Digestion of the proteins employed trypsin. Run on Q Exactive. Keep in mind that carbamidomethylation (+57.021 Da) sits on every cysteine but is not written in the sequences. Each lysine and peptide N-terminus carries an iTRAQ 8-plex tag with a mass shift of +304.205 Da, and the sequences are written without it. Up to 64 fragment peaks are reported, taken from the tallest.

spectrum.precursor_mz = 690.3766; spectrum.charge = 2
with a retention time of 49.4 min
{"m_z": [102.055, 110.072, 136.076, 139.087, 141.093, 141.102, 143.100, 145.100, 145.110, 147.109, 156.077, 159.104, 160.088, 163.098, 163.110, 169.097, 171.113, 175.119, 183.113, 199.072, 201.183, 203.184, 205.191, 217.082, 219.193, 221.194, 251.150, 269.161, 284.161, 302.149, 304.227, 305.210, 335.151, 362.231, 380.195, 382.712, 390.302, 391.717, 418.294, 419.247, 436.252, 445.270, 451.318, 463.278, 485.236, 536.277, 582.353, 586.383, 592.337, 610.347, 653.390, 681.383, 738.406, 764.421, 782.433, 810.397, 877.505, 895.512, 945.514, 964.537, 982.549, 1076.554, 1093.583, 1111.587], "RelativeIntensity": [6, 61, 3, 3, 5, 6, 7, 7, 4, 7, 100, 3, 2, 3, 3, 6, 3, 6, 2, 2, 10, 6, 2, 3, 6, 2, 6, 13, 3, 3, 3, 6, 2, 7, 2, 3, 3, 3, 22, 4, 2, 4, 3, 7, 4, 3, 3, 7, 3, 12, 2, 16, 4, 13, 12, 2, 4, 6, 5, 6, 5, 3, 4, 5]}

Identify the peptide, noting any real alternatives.
GTFATLSELH, probability 0.99

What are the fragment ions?
* 156.08 = y1 +H
* 269.16 = y2 +L
* 485.24 = y4 +SE
* 362.23 = b1 +G
* 463.28 = b2 +T
* 610.35 = b3 +F
* 681.38 = b4 +A
* 782.43 = b5 +T
* 895.51 = b6 +L
* 982.55 = b7 +S
* 1111.59 = b8 +E
* 251.15 = y2-H2O
* 380.20 = y3-H2O
* 445.27 = b2-H2O
* 592.34 = b3-H2O
* 764.42 = b5-H2O
* 877.51 = b6-H2O
* 964.54 = b7-H2O
* 1093.58 = b8-H2O
* 582.35 = a3
* 653.39 = a4
* 199.07 = SE-H2O internal
* 217.08 = SE internal
* 102.06 = imm(E)
* 110.07 = imm(H)
* 305.21 = whole tag

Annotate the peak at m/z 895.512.
That peak, m/z 895.512, is b6: the first 6 residues (GTFATL), charge 1+.

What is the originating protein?
Hemoglobin subunit beta (HBB, P68871), residues 84 to 93.